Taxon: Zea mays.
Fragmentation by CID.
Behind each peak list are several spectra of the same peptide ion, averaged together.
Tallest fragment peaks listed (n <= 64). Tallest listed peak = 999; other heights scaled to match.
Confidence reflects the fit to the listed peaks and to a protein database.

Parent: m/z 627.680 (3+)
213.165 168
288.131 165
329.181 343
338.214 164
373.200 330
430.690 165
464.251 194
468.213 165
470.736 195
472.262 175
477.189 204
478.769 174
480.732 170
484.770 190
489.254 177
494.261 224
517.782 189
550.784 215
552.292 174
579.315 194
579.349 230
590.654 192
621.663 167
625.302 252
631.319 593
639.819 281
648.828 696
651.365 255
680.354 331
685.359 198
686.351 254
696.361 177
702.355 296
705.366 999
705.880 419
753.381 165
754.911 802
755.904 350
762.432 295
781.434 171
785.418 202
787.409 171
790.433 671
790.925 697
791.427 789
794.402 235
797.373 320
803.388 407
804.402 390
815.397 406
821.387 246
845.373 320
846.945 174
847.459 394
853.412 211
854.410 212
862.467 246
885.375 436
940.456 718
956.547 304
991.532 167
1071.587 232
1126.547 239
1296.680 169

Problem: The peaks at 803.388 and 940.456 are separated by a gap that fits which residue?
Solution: The residue mass of histidine (H) is 137.059, which matches the gap of 137.068.

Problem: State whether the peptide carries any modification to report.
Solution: Nope.

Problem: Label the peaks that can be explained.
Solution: 631.319 y5 | 702.355 y6 +A | 803.388 y7 +T | 940.456 y8 +H | 470.736 y8++ | 1126.547 y10 +SV | 1296.680 y12 +GL | 648.828 y12++ | 705.366 y13++ +I | 754.911 y14++ +V | 790.433 y15++ +A | 846.945 y16++ +I | 373.200 b4 | 472.262 b5 +V | 685.359 y6-NH3 | 785.418 y7-H2O | 639.819 y12-H2O++ | 696.361 y13-H2O++ | 781.434 y15-H2O++ | 621.663 precursor-H2O+++ | 790.925 y15++ isotope | 791.427 y15++ 2nd isotope | 804.402 y7 isotope

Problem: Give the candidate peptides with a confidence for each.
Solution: STIAVIGLSVHTAPVEMR
Confidence: near certain